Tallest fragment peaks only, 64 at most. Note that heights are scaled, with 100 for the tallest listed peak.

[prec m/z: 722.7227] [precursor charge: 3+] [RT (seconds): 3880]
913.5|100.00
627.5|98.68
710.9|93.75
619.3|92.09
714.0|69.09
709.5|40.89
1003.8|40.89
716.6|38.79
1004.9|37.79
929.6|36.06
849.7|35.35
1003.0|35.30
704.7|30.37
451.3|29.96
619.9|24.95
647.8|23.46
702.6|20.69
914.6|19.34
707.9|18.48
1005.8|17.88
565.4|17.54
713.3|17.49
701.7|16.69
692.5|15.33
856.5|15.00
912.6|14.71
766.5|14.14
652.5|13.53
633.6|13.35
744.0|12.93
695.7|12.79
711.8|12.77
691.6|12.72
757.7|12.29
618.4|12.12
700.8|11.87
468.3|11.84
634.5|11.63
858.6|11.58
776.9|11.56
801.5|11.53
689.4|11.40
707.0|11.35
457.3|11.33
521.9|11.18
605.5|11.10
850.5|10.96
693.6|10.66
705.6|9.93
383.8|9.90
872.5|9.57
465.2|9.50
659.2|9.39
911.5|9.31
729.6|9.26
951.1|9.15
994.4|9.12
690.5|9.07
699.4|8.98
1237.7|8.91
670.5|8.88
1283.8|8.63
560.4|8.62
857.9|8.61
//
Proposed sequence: [TMTpro]-GQYLM[Oxidation]PNIGYGSNK[TMTpro] [very strong, 99%]
Modified residues: a TMTpro tag on the N-terminus, oxidation on M5 and a TMTpro tag on K14; Molecular formula: C84[13C]14H154N20[15N]4O28S; Theoretical neutral mass: 2165.1436 Da; Mass error: +1.2 ppm; Matched intensity: 41%; Backbone bonds with an ion: 9 of 13; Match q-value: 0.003; Measured neutral mass: 2165.146 Da
Assigned peaks: 451.3: y1 +K[TMTpro], 565.4: y2 +N, 652.5: y3 +S, 709.5: y4 +G, 872.5: y5 +Y, 929.6: y6 +G, 521.9: y7 2+ +I, 627.5: y9 2+ +PN, 766.5: b4, 913.5: b5 +M[Oxidation], 1237.7: b8 +PNI, 619.3: b8 2+, 647.8: b9 2+ +G, 729.6: b10 2+ +Y, 801.5: b12 2+ +GS, 858.6: b13 2+ +N, 849.7: b13-H2O 2+, 914.6: b5 isotope

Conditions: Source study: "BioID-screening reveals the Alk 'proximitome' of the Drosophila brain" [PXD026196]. Sampled organism(s): Drosophila melanogaster. The study maps proteins in proximity to the receptor tyrosine kinase Alk in the Drosophila larval brain by in vivo proximity labelling with BirA*, TurboID and miniTurbo fused to endogenous Alk via CRISPR/Cas9 knock-in. Biotinylated proteins were enriched on streptavidin and quantified by multiplexed TMTpro LC-MS/MS against control brains. Experimental condition: material: larval brain; extract: streptavidin pull-down of biotinylated proteins. Digestion protease: trypsin. These are CID spectra acquired on Orbitrap Fusion Lumos. The fragment scans are low resolution (about ±0.5 m/z).